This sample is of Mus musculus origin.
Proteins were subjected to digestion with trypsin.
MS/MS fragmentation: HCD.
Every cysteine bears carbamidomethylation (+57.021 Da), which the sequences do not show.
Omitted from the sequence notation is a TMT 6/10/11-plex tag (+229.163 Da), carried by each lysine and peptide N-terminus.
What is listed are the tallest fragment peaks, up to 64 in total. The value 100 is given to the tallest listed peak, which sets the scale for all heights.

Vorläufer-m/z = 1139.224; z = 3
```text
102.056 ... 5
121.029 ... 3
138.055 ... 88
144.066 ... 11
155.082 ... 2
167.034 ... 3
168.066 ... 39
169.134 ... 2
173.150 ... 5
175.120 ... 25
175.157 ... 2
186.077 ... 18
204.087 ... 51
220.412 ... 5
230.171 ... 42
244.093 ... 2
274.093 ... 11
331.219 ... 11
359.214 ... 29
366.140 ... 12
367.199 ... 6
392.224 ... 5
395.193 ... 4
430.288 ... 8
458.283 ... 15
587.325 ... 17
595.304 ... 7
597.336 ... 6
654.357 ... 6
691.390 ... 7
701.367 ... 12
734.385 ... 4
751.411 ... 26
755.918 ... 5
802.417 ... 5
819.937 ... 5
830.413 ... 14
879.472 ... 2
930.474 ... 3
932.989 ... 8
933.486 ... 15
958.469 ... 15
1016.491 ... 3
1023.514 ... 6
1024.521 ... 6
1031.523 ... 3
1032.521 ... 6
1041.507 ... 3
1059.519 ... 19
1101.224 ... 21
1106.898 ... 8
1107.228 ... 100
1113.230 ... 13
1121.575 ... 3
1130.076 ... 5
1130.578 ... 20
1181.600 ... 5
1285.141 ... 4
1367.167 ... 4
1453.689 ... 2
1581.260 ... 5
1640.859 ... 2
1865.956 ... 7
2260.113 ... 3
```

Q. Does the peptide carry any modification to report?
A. Yes. Present: phosphorylation on S10.

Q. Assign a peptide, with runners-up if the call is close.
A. {"EVENEQTPVS(+79.97)EPEEEKGSQPGPPVER": 0.98}

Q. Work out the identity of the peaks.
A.
imm. E: 102.056
y1: 175.120
whole tag: 230.171
a1: 331.219
b1: 359.214
a2: 430.288
b2: 458.283
b3: 587.325
y5: 597.336
y6: 654.357
b4: 701.367
y7-NH3: 734.385
y7: 751.411
a5: 802.417
y13++: 819.937
b5: 830.413
y8: 879.472
a6: 930.474
y15++: 932.989
y15++ 13C: 933.486
b6: 958.469
a7: 1031.523
b7-H2O: 1041.507
b7: 1059.519
y19-H3PO4++: 1130.076

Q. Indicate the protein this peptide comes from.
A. Band 4.1-like protein 2 (Epb41l2, O70318), residues 29 to 54.